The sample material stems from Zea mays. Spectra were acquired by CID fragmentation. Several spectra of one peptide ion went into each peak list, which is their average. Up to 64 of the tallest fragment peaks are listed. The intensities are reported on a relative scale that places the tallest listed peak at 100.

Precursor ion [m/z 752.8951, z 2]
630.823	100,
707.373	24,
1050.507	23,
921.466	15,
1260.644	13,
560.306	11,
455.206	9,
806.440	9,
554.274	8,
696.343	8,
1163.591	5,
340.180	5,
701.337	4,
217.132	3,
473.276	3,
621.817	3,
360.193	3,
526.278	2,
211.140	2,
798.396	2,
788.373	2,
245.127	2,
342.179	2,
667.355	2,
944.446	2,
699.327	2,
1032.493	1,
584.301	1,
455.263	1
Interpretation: LMPIEDVFSIQGR
ID confidence: almost certain, 99%
PTMs: none
Share of listed intensity explained: 97%
Cleavages seen: 10 of 12
Annotated peaks:
630.823	100 [y11^2+],
707.373	24 [y6],
1050.507	23 [y9],
921.466	15 [y8],
1260.644	13 [y11],
560.306	11 [y5],
455.206	9 [internal PIED],
806.440	9 [y7],
554.274	8 [internal PIEDV],
696.343	8 [y12^2+],
1163.591	5 [y10],
340.180	5 [internal PIE],
701.337	4 [internal PIEDVF],
217.132	3 [a2],
473.276	3 [y4],
621.817	3 [y11-H2O^2+],
360.193	3 [y3],
526.278	2 [?],
211.140	2 [internal PI],
798.396	2 [b7],
788.373	2 [?],
245.127	2 [b2],
342.179	2 [b3],
667.355	2 [?],
944.446	2 [?],
699.327	2 [b6],
1032.493	1 [b9],
584.301	1 [b5],
455.263	1 [b4]